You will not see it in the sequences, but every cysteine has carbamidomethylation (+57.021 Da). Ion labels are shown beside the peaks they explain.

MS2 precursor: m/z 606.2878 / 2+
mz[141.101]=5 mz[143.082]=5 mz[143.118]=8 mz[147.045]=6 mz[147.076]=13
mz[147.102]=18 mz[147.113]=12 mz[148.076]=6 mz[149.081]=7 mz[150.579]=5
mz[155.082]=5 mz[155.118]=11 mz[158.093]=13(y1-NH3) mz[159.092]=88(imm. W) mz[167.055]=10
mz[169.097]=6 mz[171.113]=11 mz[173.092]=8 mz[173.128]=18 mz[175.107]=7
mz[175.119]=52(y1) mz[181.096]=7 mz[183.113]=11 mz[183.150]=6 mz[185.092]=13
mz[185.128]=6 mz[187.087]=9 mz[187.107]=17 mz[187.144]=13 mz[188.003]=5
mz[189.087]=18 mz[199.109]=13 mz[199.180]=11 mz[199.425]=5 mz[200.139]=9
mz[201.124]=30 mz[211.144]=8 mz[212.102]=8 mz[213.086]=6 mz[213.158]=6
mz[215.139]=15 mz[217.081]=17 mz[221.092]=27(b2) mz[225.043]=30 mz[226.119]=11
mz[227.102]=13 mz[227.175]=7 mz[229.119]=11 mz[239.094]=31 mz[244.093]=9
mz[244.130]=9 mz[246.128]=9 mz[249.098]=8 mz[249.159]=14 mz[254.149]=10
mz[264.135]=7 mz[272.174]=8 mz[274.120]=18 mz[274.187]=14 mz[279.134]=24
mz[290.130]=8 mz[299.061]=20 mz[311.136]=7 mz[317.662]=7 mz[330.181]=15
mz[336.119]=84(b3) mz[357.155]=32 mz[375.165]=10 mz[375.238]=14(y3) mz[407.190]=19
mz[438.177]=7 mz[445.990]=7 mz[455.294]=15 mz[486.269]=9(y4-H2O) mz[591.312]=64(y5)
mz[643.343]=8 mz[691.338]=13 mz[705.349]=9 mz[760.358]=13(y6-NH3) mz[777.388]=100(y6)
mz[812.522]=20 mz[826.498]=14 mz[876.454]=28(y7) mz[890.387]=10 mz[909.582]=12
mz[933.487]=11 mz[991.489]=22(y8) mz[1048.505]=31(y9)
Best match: YGDVWSESLR
Probability correct: 99%
Chemical formula: C54H78N14O18 | Monoisotopic mass: 1210.5619 Da | Error: -0.7 ppm | Explained intensity: 38% | Backbone bonds with an ion: 7 of 9 | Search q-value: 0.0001 | Taxon: Madurella mycetomatis | Observed mass: 1210.561 Da | Residues the ladder does not order: S6-E7, S8-L9

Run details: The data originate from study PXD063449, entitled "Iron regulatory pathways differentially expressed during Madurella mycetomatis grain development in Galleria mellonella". Origin (species): Madurella mycetomatis. Sample conditions: strain: MM55; material: mycelia; treatment: iron limitation; time: 7 days; medium: iron-deplete yeast nitrogen base with glucose and glutamine, pH 6.5; extract: SDS lysate, FASP tryptic digest. Digest: trypsin. Setup: Q Exactive, HCD.